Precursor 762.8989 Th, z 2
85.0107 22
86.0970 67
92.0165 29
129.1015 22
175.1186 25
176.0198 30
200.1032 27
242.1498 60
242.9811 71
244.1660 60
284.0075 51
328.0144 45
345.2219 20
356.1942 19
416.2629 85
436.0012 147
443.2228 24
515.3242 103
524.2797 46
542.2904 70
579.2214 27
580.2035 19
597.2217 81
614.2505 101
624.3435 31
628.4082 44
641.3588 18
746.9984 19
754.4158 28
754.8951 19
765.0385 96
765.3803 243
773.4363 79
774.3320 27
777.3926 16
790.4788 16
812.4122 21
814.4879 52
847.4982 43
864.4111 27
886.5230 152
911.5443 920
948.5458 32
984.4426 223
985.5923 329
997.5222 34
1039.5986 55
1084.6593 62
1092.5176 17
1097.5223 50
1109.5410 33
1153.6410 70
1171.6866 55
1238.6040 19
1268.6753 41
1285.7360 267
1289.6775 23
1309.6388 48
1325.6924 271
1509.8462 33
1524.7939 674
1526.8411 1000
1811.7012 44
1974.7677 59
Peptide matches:
#1 AQGDNQPWLVAGIR [0.99]
Modified residues: none
Chemical formula: C67H105N21O20
Matched intensity: 42%
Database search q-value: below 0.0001
Residues whose order the peaks leave open: A1-Q2, G12-I13
Ions assigned: Imm-L/I 86.10, y1+ 175.12, b2+ 200.10, internal-AGI 242.15, y3+ 345.22, y4+ 416.26, y5+ 515.32, b6-NH3+ 597.22, b6+ 614.25, y6+ 628.41, y7+ 814.49, y8+ 911.54, y9+ 1039.60, b10-NH3+ 1092.52, b10+ 1109.54, y10+ 1153.64, y11+ 1268.68, y12+ 1325.69, parent+ 1524.79

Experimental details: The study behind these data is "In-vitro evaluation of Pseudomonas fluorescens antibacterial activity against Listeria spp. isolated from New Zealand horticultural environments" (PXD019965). Organism(s): Pseudomonas fluorescens. Pseudomonas fluorescens isolates from an apple packhouse that inhibit Listeria on solid media were profiled by whole-cell lysate proteomics to compare secretion system proteins, especially the type VI secretion system, among strains. Four strains were analysed. Sample details: material: cells; medium: BHI broth; time: 24 h growth; extract: whole-cell lysate, tryptic digest. Enzyme used for proteolysis: trypsin. Instrument used: TripleTOF 6600.